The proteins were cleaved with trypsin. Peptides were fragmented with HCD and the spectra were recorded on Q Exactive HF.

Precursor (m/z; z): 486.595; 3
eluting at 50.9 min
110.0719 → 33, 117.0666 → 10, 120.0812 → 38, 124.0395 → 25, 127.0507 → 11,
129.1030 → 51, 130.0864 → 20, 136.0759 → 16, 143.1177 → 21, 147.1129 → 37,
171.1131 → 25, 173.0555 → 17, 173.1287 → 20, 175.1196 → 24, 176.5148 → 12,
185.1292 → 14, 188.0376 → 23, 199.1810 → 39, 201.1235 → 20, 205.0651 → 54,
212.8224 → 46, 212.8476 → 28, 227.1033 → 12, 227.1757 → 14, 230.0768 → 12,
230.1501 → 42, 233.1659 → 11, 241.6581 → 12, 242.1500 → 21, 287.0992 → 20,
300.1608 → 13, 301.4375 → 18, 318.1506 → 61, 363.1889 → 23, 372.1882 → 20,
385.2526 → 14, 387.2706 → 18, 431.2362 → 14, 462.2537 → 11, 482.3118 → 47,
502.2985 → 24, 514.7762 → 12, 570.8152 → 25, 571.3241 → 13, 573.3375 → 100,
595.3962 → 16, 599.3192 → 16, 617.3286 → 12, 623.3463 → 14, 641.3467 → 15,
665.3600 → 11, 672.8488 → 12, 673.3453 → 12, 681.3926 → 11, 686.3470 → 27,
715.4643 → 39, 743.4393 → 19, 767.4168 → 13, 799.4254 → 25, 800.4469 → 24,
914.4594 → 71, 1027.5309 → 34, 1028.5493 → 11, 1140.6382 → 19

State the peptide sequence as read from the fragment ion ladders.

A precursor at m/z 486.595 with charge 3+ means a neutral mass of 1456.763 Da.

y series read C-terminus first; origin at water plus a proton (19.018):
y1 147.1129: +128.0951 = K
y3 363.1889: +216.0760 = a gap that may be D + T, or E + S (this step gives no order)
y4 462.2537: +99.0648 = V
y5 599.3192: +137.0655 = H
y6 686.3470: +87.0278 = S
y7 799.4254: +113.0784 = L/I
y8 914.4594: +115.0340 = D
y9 1027.5309: +113.0715 = L/I
Intact peptide (MH+) less the final y ion: 430.24 = residues left unassigned

Beginning at a proton (1.007), read the b ions from the N-terminus:
b2 171.1131: +170.1058 = a gap that may be A + V, or G + L/I (this step gives no order)
b3 318.1506: +147.0375 = M(+15.99)
b4 431.2362: +113.0856 = L/I

Sequence with mass gaps: [170.1058 Da]M(+15.99)LLDLSHV[216.0760 Da]K. Any L could be I.

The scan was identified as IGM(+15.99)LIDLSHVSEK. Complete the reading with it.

170.1058 Da is IG, whose residues add up to 170.106.
216.0760 Da is SE, whose residues add up to 216.075.
The peptide's calculated mass is 1456.760 Da.

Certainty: 0.99
Fragment matches:
110.0719 imm. H
129.1030 y1-H2O
130.0864 y1-NH3
143.1177 a2
147.1129 y1
171.1131 b2
300.1608 y5 2+
318.1506 b3
363.1889 y3
431.2362 b4
462.2537 y4
570.8152 y10 2+
599.3192 y5
672.8488 y12 2+
673.3453 y12 2+ isotope
686.3470 y6
799.4254 y7
914.4594 y8
1027.5309 y9
1140.6382 y10